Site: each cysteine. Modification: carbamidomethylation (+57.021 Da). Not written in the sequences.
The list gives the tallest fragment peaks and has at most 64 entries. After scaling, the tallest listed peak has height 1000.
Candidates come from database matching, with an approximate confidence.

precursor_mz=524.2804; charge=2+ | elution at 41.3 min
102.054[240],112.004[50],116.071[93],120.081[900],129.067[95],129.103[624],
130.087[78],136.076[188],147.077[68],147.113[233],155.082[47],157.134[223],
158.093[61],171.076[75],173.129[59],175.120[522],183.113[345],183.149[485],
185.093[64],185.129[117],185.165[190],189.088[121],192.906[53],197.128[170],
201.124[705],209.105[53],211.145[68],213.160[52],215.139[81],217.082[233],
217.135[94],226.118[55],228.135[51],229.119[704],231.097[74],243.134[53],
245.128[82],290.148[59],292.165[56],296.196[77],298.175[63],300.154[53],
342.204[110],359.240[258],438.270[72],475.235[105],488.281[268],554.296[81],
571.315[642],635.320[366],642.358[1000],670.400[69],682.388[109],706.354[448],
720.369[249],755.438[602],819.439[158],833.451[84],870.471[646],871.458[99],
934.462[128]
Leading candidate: LDLAM[Oxidation]EALR, almost certain
Mods: oxidation on M5
Elemental formula: C44H78N12O15S
Error: +3.1 ppm
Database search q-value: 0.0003
Precursor neutral mass: 1046.546 Da
Fragment matches: imm E at 102.05, y1-NH3 at 158.09, y1 at 175.12, a2 at 201.12, b2 at 229.12, int DLA at 300.15, b3 at 342.20, y3 at 359.24, y4 at 488.28, y5 at 635.32, y6-CH4SO at 642.36, y6 at 706.35, y7-CH4SO at 755.44, y7 at 819.44, y8-CH4SO at 870.47, y8 at 934.46

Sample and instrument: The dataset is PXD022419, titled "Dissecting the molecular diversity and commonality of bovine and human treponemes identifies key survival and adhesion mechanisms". Sample conditions: organism: Treponema pedis; material: cell pellet. Peptides were produced with trypsin as the protease. Data were collected on Q Exactive.